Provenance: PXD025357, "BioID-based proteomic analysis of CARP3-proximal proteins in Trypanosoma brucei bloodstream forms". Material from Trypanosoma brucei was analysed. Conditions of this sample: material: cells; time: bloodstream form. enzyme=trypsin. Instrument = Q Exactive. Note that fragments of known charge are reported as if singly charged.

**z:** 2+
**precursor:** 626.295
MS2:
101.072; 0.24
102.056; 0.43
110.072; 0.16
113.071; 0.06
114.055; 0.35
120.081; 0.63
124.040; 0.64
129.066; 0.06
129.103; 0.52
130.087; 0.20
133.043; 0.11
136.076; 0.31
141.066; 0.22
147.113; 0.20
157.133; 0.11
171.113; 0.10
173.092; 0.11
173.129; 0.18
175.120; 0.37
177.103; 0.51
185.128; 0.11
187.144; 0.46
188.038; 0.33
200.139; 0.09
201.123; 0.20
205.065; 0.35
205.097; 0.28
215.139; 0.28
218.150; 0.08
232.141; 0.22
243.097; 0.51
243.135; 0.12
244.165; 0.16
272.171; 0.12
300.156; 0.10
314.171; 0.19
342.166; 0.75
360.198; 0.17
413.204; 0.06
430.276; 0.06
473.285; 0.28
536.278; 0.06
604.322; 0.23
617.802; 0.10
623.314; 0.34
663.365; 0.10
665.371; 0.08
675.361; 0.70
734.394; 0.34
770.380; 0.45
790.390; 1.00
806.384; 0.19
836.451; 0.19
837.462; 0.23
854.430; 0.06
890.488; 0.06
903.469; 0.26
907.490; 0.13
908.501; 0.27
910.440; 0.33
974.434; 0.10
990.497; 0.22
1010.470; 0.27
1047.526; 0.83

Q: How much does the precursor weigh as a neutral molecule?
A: In daltons, 1250.575, from (m/z − 1.00728) × 2.

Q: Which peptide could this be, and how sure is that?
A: GM[Oxidation]GSIDAMLQGR
Certainty: 0.99

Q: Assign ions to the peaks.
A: y1 +R = 175.120, y2 +G = 232.141, y3 +Q = 360.198, y4 +L = 473.285, y5 +M = 604.322, y6 +A = 675.361, y7 +D = 790.390, y8 +I = 903.469, y9 +S = 990.497, y10 +G = 1047.526, b2 +GM[Oxidation] = 205.065, b2-CH4SO = 141.066, internal-IDA = 300.156, immonium Q = 101.072

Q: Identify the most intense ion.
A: The identity of the m/z 790.390 peak is y7: the last 7 residues (DAMLQGR), charge 1+.

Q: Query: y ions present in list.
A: y1, y2, y3, y4, y5, y6, y7, y8, y9 and y10.

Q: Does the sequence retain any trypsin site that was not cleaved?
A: None.